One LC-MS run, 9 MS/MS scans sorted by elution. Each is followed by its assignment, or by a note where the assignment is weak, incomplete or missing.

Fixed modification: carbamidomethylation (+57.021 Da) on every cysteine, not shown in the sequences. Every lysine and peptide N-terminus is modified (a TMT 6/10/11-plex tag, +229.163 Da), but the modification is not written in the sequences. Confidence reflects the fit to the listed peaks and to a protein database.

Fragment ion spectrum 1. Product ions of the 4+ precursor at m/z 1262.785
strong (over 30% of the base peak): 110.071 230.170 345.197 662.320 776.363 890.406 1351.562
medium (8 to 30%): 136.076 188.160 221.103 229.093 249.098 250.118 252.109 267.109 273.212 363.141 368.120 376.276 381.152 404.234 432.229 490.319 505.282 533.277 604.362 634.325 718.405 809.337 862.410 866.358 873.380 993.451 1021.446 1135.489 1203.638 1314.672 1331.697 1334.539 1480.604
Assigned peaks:
imm(H) 110.071
imm(Y) 136.076
internal NN 229.093
whole tag 230.170
internal EH-H2O 249.098
internal HN 252.109
internal EH 267.109
b1 345.197
internal EHN-H2O 363.141
y1 376.276
internal EHN 381.152
a2 404.234
b2 432.229
y2 490.319
a3 505.282
b3 533.277
y3 604.362
a4 634.325
b4 662.320
y4 718.405
b5 776.363
b12(2+) 809.337
a6 862.410
b13(2+) 866.358
b6-NH3 873.380
b6 890.406
a7 993.451
b7 1021.446
b8 1135.489
y8 1203.638
y9-NH3 1314.672
y9 1331.697
b10-NH3 1334.539
b10 1351.562
b11 1480.604
Sequences that fit:
- DSTENNMNTDEHNYYNNGNIS[+79.9663]S[+79.9663]NDLENNIQTNNRNNNK selected as M+1 - 35%
- DSTENNMNTDEHNYY[+79.9663]NNGNIS[+79.9663]SNDLENNIQTNNRNNNK selected as M+1 - 10%
- DSTENNMNTDEHNYY[+79.9663]NNGNISS[+79.9663]NDLENNIQTNNRNNNK selected as M+1 - 10%
- DSTENNMNTDEHNY[+79.9663]YNNGNIS[+79.9663]SNDLENNIQTNNRNNNK selected as M+1 - 10%
- anything else - 35%
These differ only in where the modification sits.
Precursor neutral mass: 5047.111 Da (M+1 peak)

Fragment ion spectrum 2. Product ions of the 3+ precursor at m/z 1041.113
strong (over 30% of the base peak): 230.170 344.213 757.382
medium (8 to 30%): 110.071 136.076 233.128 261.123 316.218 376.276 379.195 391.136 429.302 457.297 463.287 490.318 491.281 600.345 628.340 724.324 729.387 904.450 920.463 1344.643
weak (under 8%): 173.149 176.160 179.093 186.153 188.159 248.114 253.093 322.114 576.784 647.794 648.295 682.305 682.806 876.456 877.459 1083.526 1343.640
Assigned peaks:
imm(H) 110.071
imm(Y) 136.076
whole tag 230.170
internal PY-CO 233.128
internal HD 253.093
internal PY 261.123
a1 316.218
b1 344.213
y1 376.276
b4(2+) 379.195
a2 463.287
y2 490.318
b2 491.281
a3 600.345
b3 628.340
a4 729.387
b4 757.382
a5 876.456
a5 13C 877.459
b5 904.450
y6 920.463
y7 1083.526
y9 1343.640
y9 13C 1344.643
Sequences that fit:
- NFHEFSS[+79.9663]HDS[+79.9663]TVPYYSNNN[+0.9840]NK selected as M+1 - 55%
- NFHEFSS[+79.9663]HDS[+79.9663]TVPYYSN[+0.9840]NNNK selected as M+1 - 15%
- NFHEFSS[+79.9663]HDS[+79.9663]TVPYYSNN[+0.9840]NNK selected as M+1 - 10%
- anything else - 20%
Precursor neutral mass: 3120.317 Da (M+1 peak)

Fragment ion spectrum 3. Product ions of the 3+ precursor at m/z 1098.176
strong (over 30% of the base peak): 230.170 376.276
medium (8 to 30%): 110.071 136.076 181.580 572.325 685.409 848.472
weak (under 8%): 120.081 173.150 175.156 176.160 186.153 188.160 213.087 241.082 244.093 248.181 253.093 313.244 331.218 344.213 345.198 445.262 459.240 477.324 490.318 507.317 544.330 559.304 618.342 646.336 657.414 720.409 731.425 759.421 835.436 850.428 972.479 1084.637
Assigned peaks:
imm(F) 120.081
imm(Y) 136.076
whole tag 230.170
b1 331.218
y1 376.276
b2 445.262
b3 559.304
a4 618.342
b4 646.336
a5 731.425
b5 759.421
y6 1084.637
Sequences that fit:
- TNNSLS[+79.9663]DDNNYSSDELEEFYLRK selected as M+1 - 35%
- TNNSLSDDNNYSS[+79.9663]DELEEFYLRK selected as M+1 - 20%
- TNNSLSDDNNYS[+79.9663]SDELEEFYLRK selected as M+1 - 20%
- TNNSLSDDNNY[+79.9663]SSDELEEFYLRK selected as M+1 - 10%
These differ only in where the modification sits.
Protein's organism: Plasmodium falciparum; Precursor neutral mass: 3291.506 Da (M+1 peak)

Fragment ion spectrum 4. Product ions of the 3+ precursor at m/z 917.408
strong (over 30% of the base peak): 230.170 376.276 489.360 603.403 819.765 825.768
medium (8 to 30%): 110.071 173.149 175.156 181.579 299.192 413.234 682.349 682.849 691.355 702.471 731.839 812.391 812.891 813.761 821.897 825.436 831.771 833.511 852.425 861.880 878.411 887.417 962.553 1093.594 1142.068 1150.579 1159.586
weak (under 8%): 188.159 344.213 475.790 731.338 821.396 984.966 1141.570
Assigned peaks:
whole tag 230.170
y1 376.276
b2-H3PO4 413.234
y2 489.360
y3 603.403
y4 702.471
y5 833.511
y6 962.553
y7 1093.594
Sequences that fit:
- S[+79.9663]NIS[+79.9663]RNIS[+79.9663]NSDMEMVNLK - 35%
- S[+79.9663]NIS[+79.9663]RNISNS[+79.9663]DMEMVNLK - 25%
- S[+79.9663]NISRNIS[+79.9663]NS[+79.9663]DMEMVNLK - 25%
- anything else - 15%
These differ only in where the modification sits.
Protein's organism: Plasmodium falciparum; Precursor neutral mass: 2749.202 Da

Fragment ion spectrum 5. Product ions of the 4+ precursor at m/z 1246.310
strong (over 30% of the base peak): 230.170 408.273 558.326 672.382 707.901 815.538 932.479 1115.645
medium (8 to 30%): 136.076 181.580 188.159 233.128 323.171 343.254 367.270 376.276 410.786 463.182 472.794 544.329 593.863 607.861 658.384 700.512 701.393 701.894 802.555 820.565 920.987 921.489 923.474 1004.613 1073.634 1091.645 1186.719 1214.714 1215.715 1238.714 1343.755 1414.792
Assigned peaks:
imm(Y) 136.076
whole tag 230.170
b1 343.254
y2(2+) 367.270
y1 376.276
b3(2+) 408.273
y3(2+) 410.786
internal DPYS 463.182
b4(2+) 472.794
b6(2+) 558.326
b7(2+) 607.861
b8(2+) 672.382
b2 700.512
y8-H3PO4(2+) 701.393
y8-H3PO4(2+) 13C 701.894
b9(2+) 707.901
y3-H2O 802.555
b3 815.538
y3 820.565
b13-H3PO4(2+) 920.987
b13-H3PO4(2+) 13C 921.489
y12-H3PO4(2+) 932.479
y5-H3PO4 1004.613
y6-H3PO4 1091.645
b6 1115.645
a7 1186.719
b7 1214.714
b7 13C 1215.715
y7-H3PO4 1238.714
b8 1343.755
b9 1414.792
Sequences that fit:
- LKDEGNVEALT[+79.9663]DDGEEGS[+79.9663]IDEADPYSDYFSS[+79.9663]DSKK - 65%
- LKDEGNVEALT[+79.9663]DDGEEGS[+79.9663]IDEADPYSDYFS[+79.9663]SDSKK - 15%
- anything else - 20%
These differ only in where the modification sits.
Precursor neutral mass: 4981.211 Da

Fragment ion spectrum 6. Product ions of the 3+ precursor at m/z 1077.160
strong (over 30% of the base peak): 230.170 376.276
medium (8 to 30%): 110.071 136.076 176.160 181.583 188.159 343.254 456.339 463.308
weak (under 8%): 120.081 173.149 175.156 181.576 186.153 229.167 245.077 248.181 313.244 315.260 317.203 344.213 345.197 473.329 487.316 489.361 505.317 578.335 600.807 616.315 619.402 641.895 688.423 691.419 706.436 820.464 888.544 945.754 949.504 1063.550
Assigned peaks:
imm(H) 110.071
imm(Y) 136.076
whole tag 230.170
internal DE 245.077
a1 315.260
b1 343.254
y1 376.276
b2 456.339
y2 463.308
y3 578.335
y8(2+) 600.807
b3 619.402
b4-H2O 688.423
y4 691.419
b4 706.436
y5 820.464
b6-H3PO4 888.544
y6 949.504
y7 1063.550
Sequences that fit:
- LLYSIS[+79.9663]LES[+79.9663]YDEPEHNEELDSK selected as M+1 - 60%
- LLYSIS[+79.9663]LESY[+79.9663]DEPEHNEELDSK selected as M+1 - 25%
- LLYS[+79.9663]ISLES[+79.9663]YDEPEHNEELDSK selected as M+1 - 5%
These differ only in where the modification sits.
Protein's organism: Plasmodium falciparum; Precursor neutral mass: 3228.458 Da (M+1 peak)

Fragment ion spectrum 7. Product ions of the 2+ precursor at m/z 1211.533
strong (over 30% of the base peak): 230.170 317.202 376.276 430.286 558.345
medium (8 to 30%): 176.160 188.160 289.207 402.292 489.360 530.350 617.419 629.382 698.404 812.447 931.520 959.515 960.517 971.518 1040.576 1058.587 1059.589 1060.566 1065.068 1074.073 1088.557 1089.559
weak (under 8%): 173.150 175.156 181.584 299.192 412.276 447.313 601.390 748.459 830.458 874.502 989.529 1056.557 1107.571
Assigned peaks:
whole tag 230.170
a1 289.207
b1 317.202
y1 376.276
a2 402.292
b2-H2O 412.276
b2 430.286
y2 489.360
a3 530.350
b3 558.345
a4 601.390
y3 617.419
b4 629.382
b5-H3PO4 698.404
y4 748.459
b6-H3PO4 812.447
y6-H3PO4 874.502
b7-H3PO4 959.515
b7-H3PO4 13C 960.517
b8-H3PO4 1088.557
b8-H3PO4 13C 1089.559
Sequences that fit:
- SIQAS[+79.9663]NFEPS[+79.9663]GS[+79.9663]MQLK - 65%
- anything else - 35%
Precursor neutral mass: 2421.051 Da

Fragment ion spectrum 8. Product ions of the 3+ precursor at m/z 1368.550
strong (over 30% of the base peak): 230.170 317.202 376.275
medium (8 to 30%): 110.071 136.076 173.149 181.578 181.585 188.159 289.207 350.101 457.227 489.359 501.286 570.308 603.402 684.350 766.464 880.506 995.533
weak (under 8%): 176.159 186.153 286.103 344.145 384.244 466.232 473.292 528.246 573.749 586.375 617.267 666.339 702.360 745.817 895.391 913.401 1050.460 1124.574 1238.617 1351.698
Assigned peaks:
imm(H) 110.071
imm(Y) 136.076
whole tag 230.170
a1 289.207
b1 317.202
internal IDD 344.145
y1 376.275
internal DLID 457.227
a3 473.292
y2 489.359
b3 501.286
b4-H2O 570.308
y3-NH3 586.375
y3 603.402
b5-H2O 684.350
b5 702.360
y4 766.464
y5 880.506
y6 995.533
y7 1124.574
y8 1238.617
y9 1351.698
Sequences that fit:
- SPSSNCS[+79.9663]HNS[+79.9663]QEYS[+79.9663]M[+15.9949]DLIDDLNEDNYNLK - 30%
- SPSSNCS[+79.9663]HNSQEY[+79.9663]S[+79.9663]M[+15.9949]DLIDDLNEDNYNLK - 20%
- SPSSNCS[+79.9663]HNS[+79.9663]QEY[+79.9663]SM[+15.9949]DLIDDLNEDNYNLK - 15%
- anything else - 35%
These differ only in where the modification sits.
Precursor neutral mass: 4102.628 Da

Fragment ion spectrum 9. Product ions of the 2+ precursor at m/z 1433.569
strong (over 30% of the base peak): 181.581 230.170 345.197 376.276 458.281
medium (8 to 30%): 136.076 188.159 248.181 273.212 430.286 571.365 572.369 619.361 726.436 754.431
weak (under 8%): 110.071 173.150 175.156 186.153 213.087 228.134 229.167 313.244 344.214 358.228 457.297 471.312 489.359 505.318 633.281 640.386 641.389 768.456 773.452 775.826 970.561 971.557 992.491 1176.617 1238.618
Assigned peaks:
imm(Y) 136.076
whole tag 230.170
b1 345.197
y1 376.276
a2 430.286
b2 458.281
y2 505.318
b3 571.365
y3 619.361
b4-H3PO4 640.386
b5-H3PO4 754.431
Sequences that fit:
- DILS[+79.9663]NPFTTS[+79.9663]S[+79.9663]Y[+79.9663]NEENEK - 10%
- DILS[+79.9663]NPFT[+79.9663]TS[+79.9663]S[+79.9663]YNEENEK - 10%
- DILS[+79.9663]NPFTT[+79.9663]S[+79.9663]S[+79.9663]YNEENEK - 10%
- DILS[+79.9663]NPFT[+79.9663]TSS[+79.9663]Y[+79.9663]NEENEK - 10%
- anything else - 60%
These differ only in where the modification sits.
Precursor neutral mass: 2865.123 Da

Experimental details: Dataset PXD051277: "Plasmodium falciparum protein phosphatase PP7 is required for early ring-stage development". Taxonomy: Plasmodium falciparum 3D7. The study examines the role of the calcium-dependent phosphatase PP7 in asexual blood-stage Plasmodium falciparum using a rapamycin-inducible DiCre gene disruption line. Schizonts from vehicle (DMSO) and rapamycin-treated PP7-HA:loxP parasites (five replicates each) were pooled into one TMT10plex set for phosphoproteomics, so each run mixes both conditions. Conditions of this sample: strain: 3D7 DiCre PP7-HA:loxP; material: schizonts (saponin-lysed parasite pellet); medium: RPMI 1640 with Albumax II in human erythrocytes; extract: SMOAC phosphopeptide enrichment, basic reversed-phase fractionation; tmt channels: vehicle (DMSO) vs rapamycin-induced PP7 disruption, 5 each; fraction: fraction 4. The protease here was trypsin. Spectra from Orbitrap Eclipse, fragmentation method HCD.